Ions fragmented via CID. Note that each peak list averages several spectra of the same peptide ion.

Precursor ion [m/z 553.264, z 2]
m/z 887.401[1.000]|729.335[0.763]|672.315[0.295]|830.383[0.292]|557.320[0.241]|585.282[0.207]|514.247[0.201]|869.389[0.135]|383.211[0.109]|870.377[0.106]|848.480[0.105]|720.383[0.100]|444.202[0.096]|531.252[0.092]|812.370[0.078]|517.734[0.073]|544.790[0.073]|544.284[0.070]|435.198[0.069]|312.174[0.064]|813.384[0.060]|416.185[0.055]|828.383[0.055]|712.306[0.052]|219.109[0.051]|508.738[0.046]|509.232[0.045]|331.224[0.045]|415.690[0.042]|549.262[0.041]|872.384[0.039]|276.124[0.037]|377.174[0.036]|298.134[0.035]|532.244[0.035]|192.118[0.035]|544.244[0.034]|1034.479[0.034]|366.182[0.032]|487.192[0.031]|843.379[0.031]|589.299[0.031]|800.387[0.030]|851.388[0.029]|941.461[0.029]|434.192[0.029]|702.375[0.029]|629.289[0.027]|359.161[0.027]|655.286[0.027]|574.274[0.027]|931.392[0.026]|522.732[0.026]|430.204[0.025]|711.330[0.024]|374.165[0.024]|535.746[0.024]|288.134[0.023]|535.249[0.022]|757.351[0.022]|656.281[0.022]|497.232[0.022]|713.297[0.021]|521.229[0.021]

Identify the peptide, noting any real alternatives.
  AFGTGSAMAHR - 0.99

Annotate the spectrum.
- y9, 887.40
- y7, 729.34
- y6, 672.32
- y8, 830.38
- y5, 585.28
- y4, 514.25
- y9-18, 869.39
- y3, 383.21
- y9-17, 870.38
- y9(2+), 444.20
- y8-18, 812.37
- y10(2+), 517.73
- y9-18(2+), 435.20
- y2, 312.17
- y8-18 iso1, 813.38
- b5-18, 416.19
- y7-17, 712.31
- b2, 219.11
- y10-18(2+), 508.74
- y10-17(2+), 509.23
- y8(2+), 415.69
- b3, 276.12
- b4, 377.17
- precursor-18(2+), 544.24
- y10, 1034.48
- y3-17, 366.18
- b5, 434.19
- b4-18, 359.16
- y6-17, 655.29
- b10, 931.39
- y7-18, 711.33
- y6-17 iso1, 656.28
- y4-17, 497.23
- b6, 521.23

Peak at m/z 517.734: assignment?
That's y10(2+) at m/z 517.734, in other words the last 10 residues (FGTGSAMAHR), charge 2+.